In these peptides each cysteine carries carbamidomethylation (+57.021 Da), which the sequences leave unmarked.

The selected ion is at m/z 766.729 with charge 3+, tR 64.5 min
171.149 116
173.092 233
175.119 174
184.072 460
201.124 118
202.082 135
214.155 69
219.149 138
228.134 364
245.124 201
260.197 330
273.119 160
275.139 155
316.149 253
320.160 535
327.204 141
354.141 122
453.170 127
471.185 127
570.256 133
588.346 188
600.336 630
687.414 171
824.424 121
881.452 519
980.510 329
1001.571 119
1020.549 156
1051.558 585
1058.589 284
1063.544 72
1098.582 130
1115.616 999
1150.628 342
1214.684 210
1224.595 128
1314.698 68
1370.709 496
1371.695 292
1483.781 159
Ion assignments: {"y2+": 260.197, "y5+": 600.336, "y7+": 824.424, "y8+": 881.452, "y9+": 980.510, "y10+": 1051.558, "y11+": 1150.628, "y13+": 1370.709, "y14+": 1483.781, "b3+": 202.082, "b4+": 273.119, "b3-H2O+": 184.072, "b6-H2O+": 471.185, "b7-H2O+": 570.256, "a4+": 245.124, "internal VQ": 228.134, "internal TDV": 316.149, "internal VVQ": 327.204}
Peptide: GSGATDVVQIGYVAVGSHPQDIK (0.99)
Modified residues: none | Calculated mass: 2297.1652 Da | Backbone bonds with an ion: 11 of 22 | Protein match: Choice-of-anchor I domain-containing protein (DPMN_115199, A0A9D4QSF2) | Stretches of unproven order: G1-G3, T5-Q9, G11-Y12, S17-H18, P19-D21, I22-K23
Likely also present: TAFVGGGSGIVGSGIVR, 2+, precursor 767.42. Ions: b2+ 173.092, y1+ 175.119, b3+ 320.160, y6+ 588.346, y7+ 687.414, y11+ 1001.571, y12+ 1058.589, y13+ 1115.616, y14+ 1214.684

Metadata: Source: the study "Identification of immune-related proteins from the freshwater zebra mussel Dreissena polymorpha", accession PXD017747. The sample was taken from Dreissena polymorpha. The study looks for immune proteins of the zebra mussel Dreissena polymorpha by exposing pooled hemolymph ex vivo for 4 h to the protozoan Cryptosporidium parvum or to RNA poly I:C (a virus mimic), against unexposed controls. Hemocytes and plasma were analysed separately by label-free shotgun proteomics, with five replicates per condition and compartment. Protease for the digest: trypsin. Instrument = Q Exactive HF.